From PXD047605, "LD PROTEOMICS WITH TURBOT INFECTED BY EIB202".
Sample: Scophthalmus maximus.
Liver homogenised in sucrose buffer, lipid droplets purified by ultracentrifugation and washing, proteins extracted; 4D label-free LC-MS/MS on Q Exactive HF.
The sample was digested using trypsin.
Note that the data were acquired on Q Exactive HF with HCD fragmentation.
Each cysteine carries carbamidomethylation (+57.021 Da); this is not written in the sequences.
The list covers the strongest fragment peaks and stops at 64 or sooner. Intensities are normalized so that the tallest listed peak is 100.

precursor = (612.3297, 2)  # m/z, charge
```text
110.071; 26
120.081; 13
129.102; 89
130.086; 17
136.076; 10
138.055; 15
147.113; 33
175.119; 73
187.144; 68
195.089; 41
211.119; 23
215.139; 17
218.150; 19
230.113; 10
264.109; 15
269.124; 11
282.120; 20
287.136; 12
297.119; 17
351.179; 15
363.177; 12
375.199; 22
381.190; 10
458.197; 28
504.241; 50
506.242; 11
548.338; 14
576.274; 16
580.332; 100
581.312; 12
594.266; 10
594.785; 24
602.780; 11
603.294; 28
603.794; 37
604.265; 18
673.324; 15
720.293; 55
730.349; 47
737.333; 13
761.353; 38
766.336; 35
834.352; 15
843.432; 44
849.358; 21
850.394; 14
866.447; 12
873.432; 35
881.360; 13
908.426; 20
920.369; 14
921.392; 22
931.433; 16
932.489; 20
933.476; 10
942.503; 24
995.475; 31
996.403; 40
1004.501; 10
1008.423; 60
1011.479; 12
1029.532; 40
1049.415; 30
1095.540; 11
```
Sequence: KVM(ox)TGVAM(ox)GVAK
Conf.: probable, 90%
Runners-up: n/a
Mass error: +2.8 ppm
Measured neutral mass: 1222.645 Da
Stretches of unproven order: V2-M3, T4-V10
Labelled peaks: 129.10 (y1-18), 130.09 (y1-17), 147.11 (y1), 218.15 (y2), 375.20 (b3), 504.24 (y5-17), 580.33 (prec-64(2+)), 932.49 (y10-64), 942.50 (b10-64), 1095.54 (y11)
Looks chimeric with: ARDDFDEAER [z=2] - 175.12 (y1), 458.20 (b4), 720.29 (b6), 766.34 (y6), 881.36 (y7), 920.37 (b8), 1049.42 (b9)